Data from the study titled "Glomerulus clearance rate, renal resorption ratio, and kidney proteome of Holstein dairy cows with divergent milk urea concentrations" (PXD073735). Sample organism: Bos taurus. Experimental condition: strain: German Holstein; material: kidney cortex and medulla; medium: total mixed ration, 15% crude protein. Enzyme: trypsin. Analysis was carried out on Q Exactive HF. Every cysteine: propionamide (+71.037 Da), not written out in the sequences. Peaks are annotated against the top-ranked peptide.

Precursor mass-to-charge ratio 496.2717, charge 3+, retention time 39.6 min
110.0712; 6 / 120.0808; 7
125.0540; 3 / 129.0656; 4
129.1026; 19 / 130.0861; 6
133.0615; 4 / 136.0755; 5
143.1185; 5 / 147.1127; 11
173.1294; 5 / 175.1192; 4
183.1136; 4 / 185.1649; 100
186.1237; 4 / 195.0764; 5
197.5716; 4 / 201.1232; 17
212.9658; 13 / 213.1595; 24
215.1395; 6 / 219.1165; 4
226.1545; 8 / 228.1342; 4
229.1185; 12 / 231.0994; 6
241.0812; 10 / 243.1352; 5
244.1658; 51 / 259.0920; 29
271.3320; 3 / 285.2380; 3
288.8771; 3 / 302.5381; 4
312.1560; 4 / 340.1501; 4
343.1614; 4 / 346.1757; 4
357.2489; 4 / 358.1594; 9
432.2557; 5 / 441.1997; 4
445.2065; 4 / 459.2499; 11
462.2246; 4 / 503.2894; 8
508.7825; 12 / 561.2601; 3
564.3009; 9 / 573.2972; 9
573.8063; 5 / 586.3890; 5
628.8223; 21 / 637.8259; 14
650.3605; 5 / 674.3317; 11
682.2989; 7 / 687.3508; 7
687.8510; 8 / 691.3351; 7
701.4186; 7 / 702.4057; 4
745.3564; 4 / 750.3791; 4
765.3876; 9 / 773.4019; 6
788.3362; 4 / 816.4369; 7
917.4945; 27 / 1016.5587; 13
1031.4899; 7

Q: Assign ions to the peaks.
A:
mz,ion
185.16,a2
244.17,y2
259.09,int EE
917.49,y8
213.16,b2
628.82,y11-H2O 2+
129.10,y1-H2O
201.12,int VT
637.83,y11 2+
1016.56,y9
229.12,int VE
508.78,y9 2+
459.25,y8 2+
147.11,y1
241.08,int EE-H2O
358.16,int VEE
564.30,y10-H2O 2+
573.30,y10 2+
226.15,y2-H2O
816.44,y7
701.42,y6
130.09,y1-NH3
231.10,int EE-CO
215.14,int TL
586.39,y5
173.13,int VT-CO
183.11,int VT-H2O
357.25,y3
340.15,int VEE-H2O

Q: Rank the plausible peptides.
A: LVEEVTDDKTLPK
Reliability: very strong
Could also be: -
Further peaks fit a co-eluting peptide: LNDFASAVR, charge 2, m/z 496.76; its peaks: y1 175.12, b2 228.13, b3 343.16, y4 432.26, y5 503.29, y6 650.36, y7 765.39